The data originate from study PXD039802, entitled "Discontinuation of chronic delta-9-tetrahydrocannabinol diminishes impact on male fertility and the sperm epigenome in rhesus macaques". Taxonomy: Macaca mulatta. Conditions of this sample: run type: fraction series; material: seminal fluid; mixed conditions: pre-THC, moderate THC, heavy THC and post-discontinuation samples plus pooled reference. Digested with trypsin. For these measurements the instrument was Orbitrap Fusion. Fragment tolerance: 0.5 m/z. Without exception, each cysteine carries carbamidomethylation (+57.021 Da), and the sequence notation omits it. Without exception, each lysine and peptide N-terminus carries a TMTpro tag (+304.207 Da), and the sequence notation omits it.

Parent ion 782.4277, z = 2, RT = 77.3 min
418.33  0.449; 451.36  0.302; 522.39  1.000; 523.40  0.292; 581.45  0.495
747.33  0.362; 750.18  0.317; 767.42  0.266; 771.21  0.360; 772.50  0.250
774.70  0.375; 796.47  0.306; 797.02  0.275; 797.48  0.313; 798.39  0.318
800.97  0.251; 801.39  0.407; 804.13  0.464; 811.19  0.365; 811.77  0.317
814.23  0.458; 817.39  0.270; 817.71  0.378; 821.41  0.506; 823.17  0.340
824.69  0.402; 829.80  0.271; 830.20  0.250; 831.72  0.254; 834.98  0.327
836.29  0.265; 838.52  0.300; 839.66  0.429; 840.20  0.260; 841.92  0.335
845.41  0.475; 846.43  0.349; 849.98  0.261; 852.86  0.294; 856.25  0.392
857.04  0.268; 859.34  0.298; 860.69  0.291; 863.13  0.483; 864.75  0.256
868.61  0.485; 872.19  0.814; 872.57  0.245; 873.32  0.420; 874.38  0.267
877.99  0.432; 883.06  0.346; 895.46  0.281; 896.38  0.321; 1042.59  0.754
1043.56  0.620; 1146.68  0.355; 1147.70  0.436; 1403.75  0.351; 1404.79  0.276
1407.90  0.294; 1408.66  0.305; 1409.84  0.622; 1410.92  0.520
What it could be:
#1 LYWCDAK [90%]
Mods: only the fixed ones
Molecular formula: C60[13C]14H112N12[15N]4O18S
Monoisotopic mass: 1562.8412 Da
Matched intensity: 20%
Order taken from the database: C4-D5
Peak annotations: y1+ 451.36, y2+ 522.39, y4+ 797.48, y6+ 1146.68, b1+ 418.33, b2+ 581.45, b3+ 767.42, b5+ 1042.59, y2+ 13C 523.40, b5+ 13C 1043.56